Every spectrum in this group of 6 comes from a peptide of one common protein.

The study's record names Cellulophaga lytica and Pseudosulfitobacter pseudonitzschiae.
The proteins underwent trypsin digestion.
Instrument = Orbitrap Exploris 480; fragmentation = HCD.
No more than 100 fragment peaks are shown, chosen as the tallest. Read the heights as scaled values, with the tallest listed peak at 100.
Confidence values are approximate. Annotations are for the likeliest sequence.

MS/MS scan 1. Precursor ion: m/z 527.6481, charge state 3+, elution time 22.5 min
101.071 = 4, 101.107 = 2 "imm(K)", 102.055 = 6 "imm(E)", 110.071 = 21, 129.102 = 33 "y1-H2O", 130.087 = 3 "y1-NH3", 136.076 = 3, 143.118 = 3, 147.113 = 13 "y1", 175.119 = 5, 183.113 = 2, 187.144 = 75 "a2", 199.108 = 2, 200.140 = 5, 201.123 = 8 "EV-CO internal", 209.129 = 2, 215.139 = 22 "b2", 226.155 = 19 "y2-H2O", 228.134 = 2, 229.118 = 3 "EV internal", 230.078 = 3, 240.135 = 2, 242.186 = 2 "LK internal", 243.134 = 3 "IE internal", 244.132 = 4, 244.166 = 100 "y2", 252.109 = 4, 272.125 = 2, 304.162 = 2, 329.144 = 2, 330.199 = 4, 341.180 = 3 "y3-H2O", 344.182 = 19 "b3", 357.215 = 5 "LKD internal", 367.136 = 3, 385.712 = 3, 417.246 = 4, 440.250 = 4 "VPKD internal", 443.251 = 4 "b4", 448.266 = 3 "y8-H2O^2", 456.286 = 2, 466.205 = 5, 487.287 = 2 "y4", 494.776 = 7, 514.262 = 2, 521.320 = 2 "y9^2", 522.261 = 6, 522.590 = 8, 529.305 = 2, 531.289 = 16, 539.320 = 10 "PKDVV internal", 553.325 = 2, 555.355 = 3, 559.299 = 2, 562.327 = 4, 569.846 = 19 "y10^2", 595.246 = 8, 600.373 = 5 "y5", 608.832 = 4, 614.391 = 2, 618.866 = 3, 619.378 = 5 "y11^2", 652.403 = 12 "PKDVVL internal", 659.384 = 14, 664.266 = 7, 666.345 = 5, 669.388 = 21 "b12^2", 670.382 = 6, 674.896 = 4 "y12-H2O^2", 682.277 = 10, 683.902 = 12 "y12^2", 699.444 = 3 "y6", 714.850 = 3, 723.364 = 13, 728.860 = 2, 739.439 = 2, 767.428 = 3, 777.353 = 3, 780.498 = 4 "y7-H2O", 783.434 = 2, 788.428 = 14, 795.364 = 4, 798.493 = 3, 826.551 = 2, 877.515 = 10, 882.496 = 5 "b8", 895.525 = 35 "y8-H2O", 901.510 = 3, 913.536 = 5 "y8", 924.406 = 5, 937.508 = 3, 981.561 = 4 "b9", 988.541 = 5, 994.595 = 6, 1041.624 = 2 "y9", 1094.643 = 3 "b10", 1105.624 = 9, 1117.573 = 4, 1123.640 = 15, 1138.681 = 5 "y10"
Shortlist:
* TIEVPKDVVLKDPK: 99%
Likely also present: HNDVESLEKNLER (3+, m/z 528.27): y1 175.119, b2 252.109, y2 304.162, b3 367.136, y3 417.246, b4 466.205, y4 531.289, b5 595.246, y5 659.384, b6 682.277, y6 788.428, b7 795.364, y7 901.510, b8 924.406, y8 988.541

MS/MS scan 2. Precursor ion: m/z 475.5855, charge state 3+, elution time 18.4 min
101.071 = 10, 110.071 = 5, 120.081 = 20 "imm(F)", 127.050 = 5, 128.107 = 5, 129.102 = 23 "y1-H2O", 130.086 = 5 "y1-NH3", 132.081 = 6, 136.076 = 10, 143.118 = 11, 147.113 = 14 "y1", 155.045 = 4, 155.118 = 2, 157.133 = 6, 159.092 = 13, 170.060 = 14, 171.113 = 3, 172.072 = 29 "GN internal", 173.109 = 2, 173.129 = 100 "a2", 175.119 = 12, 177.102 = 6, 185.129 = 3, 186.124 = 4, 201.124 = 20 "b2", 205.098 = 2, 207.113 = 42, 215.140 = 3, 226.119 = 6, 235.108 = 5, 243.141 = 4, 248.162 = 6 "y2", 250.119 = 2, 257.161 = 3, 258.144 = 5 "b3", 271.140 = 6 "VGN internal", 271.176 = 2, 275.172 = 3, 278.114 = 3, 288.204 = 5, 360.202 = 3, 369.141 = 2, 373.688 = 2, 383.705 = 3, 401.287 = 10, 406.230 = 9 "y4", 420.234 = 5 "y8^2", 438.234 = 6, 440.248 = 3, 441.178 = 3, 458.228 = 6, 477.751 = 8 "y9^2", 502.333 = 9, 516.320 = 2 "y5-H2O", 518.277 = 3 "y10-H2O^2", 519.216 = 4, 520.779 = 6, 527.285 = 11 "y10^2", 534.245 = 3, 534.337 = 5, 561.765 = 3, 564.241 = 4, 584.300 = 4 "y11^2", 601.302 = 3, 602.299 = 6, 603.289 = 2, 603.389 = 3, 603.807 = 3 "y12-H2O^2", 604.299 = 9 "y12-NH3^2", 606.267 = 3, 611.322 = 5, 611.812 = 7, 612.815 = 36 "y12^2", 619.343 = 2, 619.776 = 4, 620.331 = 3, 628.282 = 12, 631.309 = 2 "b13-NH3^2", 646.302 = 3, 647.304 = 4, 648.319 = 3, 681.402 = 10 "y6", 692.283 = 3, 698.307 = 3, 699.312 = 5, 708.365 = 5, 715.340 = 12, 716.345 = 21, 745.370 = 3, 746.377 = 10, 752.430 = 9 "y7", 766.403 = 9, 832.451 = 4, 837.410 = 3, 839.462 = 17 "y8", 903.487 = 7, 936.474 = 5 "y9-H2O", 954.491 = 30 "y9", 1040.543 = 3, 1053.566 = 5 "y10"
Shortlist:
* TVGNVDSAFKSATK: 99%

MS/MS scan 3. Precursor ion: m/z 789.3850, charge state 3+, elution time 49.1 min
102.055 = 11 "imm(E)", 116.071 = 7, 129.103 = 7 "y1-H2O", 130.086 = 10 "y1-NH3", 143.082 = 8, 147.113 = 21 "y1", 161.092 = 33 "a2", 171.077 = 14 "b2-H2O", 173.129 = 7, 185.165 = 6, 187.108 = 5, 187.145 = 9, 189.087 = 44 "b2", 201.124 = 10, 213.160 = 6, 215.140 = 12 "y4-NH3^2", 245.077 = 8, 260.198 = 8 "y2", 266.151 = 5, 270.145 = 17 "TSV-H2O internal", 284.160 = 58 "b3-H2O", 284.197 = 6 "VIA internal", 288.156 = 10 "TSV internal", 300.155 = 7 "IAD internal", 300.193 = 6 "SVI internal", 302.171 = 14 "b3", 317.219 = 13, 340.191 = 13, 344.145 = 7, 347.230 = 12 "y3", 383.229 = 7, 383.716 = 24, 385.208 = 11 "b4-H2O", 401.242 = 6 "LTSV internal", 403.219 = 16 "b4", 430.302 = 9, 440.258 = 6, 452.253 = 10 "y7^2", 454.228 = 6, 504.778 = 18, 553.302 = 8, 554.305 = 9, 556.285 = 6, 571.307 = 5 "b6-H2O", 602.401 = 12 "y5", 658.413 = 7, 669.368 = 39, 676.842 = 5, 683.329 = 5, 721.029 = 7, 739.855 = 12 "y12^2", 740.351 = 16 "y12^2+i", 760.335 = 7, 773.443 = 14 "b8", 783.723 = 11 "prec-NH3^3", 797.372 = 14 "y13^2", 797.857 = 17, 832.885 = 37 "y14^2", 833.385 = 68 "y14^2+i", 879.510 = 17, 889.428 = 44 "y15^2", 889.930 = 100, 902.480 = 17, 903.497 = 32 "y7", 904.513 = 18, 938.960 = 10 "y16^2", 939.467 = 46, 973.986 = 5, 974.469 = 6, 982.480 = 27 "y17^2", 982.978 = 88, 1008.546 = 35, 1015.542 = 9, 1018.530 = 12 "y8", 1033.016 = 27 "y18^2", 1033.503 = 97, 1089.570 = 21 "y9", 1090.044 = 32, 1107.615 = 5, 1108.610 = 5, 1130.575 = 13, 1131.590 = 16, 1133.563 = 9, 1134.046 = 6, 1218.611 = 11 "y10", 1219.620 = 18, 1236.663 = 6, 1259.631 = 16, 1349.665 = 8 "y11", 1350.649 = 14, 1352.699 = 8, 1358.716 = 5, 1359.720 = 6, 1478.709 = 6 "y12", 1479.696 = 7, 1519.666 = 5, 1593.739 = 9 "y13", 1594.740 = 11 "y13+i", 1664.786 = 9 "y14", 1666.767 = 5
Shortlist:
* TSLTSVIADEMEADWDRVSIK: 90%
Likely also present: NVRGELPLEVEDLEDEVLGLK (3+, m/z 789.42): y3 317.219, y4 430.302, b5 556.285, y6 658.413, b6 669.368, b8 879.510, y8 902.480, b9 1008.546, b10 1107.615, b11 1236.663, y12 1358.716

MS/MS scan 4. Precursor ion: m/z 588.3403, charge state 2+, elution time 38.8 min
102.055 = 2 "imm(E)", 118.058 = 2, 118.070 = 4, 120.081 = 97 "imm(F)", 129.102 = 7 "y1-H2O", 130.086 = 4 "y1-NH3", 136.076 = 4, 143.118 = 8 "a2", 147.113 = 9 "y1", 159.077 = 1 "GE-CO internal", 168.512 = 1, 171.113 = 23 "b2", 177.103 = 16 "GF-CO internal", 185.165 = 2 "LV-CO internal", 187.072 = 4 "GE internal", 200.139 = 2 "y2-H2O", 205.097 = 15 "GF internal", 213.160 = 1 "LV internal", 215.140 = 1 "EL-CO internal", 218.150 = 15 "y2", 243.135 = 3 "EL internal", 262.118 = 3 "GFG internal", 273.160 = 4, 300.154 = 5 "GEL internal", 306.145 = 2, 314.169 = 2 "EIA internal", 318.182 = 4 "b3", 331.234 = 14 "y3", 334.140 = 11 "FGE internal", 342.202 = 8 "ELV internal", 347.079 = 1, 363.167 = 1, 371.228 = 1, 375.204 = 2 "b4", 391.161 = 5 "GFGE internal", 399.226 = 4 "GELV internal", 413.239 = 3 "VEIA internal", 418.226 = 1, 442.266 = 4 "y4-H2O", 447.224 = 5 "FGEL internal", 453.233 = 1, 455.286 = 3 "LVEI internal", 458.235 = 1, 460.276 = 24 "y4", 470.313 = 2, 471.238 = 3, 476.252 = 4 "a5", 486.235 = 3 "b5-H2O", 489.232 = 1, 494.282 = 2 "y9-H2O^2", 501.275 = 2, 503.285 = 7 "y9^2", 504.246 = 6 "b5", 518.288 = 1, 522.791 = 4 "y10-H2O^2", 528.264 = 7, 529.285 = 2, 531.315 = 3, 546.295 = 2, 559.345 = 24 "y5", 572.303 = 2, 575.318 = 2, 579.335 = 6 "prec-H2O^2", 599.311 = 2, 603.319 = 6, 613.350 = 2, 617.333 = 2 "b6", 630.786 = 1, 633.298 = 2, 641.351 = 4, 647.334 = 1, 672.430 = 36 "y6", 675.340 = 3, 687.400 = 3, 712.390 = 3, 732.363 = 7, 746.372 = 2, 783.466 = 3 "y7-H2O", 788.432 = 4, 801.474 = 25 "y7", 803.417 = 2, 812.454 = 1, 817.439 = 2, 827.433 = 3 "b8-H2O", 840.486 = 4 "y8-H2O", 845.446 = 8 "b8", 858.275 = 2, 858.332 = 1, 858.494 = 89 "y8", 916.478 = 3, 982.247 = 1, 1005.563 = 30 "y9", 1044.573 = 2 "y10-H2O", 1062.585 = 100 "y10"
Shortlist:
* IGFGELVEIAK: 99%

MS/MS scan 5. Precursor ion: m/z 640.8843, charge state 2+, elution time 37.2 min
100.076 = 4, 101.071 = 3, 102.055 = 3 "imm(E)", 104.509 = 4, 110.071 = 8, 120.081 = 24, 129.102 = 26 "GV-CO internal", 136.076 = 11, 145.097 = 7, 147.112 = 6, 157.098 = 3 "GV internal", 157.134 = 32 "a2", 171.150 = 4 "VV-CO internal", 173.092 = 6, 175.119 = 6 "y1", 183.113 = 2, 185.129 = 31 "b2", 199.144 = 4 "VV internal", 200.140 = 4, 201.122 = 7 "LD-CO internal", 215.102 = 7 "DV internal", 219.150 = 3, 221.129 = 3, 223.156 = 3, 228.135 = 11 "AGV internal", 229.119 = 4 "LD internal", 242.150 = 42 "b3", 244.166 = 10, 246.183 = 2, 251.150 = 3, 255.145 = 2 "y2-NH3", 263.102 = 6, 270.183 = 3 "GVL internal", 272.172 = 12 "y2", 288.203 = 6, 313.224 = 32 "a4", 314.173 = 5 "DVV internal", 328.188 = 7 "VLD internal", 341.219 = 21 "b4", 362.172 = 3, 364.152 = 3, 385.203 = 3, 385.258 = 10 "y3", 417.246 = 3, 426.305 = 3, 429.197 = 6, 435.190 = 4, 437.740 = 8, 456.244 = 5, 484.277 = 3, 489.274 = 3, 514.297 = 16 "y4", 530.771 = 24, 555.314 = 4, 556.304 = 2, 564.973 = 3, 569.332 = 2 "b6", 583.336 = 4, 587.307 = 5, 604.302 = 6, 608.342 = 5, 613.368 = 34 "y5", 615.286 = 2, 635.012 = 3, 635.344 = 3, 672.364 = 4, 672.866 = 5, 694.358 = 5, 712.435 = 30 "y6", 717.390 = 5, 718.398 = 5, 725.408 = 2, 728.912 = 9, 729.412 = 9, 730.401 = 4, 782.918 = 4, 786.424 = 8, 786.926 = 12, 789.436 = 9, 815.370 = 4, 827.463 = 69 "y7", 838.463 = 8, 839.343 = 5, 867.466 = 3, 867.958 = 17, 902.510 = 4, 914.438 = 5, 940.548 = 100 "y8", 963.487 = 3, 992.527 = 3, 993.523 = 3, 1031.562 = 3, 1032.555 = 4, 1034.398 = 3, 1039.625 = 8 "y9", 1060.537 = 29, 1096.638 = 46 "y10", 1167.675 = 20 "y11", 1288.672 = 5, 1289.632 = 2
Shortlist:
* IAGVLDVVEIPR: 99%

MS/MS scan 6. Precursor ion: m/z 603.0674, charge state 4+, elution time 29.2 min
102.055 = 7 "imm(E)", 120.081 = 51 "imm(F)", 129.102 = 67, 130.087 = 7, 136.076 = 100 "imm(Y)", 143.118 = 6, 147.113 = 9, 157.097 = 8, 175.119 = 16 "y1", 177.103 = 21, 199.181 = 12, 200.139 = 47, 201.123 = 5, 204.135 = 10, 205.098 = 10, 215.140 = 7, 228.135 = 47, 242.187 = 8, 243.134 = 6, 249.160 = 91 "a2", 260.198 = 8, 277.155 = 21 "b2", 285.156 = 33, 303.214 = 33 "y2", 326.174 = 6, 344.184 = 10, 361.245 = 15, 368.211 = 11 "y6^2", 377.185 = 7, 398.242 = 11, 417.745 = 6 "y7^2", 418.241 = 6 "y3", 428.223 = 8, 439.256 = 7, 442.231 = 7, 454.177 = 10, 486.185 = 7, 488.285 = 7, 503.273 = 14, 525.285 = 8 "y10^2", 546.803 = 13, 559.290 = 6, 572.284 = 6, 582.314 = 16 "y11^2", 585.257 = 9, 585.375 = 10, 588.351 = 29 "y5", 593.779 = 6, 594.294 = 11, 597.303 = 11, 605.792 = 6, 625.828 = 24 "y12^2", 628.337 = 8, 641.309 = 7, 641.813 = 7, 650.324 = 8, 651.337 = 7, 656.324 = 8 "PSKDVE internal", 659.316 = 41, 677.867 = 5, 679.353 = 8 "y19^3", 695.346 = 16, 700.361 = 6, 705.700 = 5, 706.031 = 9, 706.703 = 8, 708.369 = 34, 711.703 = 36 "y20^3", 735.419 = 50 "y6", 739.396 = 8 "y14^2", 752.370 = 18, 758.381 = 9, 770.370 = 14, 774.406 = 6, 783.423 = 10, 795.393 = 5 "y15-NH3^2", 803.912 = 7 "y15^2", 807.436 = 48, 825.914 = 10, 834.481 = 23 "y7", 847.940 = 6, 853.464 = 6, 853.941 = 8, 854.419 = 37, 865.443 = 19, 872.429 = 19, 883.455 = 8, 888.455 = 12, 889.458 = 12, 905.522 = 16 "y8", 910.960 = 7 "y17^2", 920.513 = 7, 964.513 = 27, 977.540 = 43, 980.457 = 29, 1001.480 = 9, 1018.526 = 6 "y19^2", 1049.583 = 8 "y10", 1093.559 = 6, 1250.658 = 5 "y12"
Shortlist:
* YLPSKDVENLSNGSAVFGLDKR: 99%
Likely also present: NLGIVGYGNIGK (2+, m/z 602.84): y1 147.113, y2 204.135, b2 228.135, b3 285.156, b4 398.242, y5 488.285, y7 708.369, y8 807.436, b9 888.455, y10 977.540

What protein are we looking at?
Aldehyde dehydrogenase (Pyrroloquinoline-quinone) (Celly_1798, F0RBY7, Cellulophaga lytica).

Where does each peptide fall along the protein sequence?
TSLTSVIADEMEADWDRVSIK (72-92), IGFGELVEIAK (159-169), TIEVPKDVVLKDPK (170-183), YLPSKDVENLSNGSAVFGLDKR (191-212), IAGVLDVVEIPR (242-253), TVGNVDSAFKSATK (315-328).

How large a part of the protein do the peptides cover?
They cover 13% of the protein, 94 of its 726 residues.